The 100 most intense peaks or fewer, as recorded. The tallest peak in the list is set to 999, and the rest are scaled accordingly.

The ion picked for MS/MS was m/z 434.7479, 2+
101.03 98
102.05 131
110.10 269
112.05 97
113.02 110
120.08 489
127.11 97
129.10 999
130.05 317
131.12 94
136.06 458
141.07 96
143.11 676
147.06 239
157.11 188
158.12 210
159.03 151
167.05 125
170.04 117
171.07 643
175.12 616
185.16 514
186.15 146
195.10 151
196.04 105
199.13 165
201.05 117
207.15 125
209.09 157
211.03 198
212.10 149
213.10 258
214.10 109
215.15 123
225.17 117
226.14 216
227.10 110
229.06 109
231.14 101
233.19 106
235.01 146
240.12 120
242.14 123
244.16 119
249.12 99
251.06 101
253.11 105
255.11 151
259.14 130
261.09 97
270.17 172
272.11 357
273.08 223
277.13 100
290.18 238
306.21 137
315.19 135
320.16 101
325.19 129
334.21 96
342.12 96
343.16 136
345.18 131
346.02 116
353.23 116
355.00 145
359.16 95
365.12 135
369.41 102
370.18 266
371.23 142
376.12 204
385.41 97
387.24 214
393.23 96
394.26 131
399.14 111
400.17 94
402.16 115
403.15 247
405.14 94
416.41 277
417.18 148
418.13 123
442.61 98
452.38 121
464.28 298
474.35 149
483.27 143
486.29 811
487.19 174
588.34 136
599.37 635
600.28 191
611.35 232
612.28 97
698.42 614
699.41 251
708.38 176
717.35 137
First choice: GLPPSAQAK - high, 90%
Formula: C38H65N11O12
Calculated mass: 867.4814 Da
Intensity explained: 19%
Backbone bonds with an ion: 3 of 8
From protein: Perilipin-5 (Plin5, Q8BVZ1)
Position in protein: 322-330
Taxon: Mus musculus
Observed mass: 867.481 Da
Explained peaks: 147.06 y1 | 698.42 y7 | 171.07 b2 | 365.12 b4 | 129.10 y1-18 | 143.11 a2 | 240.12 a3 | 699.41 y7 iso1

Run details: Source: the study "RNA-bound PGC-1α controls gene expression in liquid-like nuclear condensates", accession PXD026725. The analysed material came from Mus musculus. Protease: trypsin. MS2 resolution: low (0.5 m/z tolerance).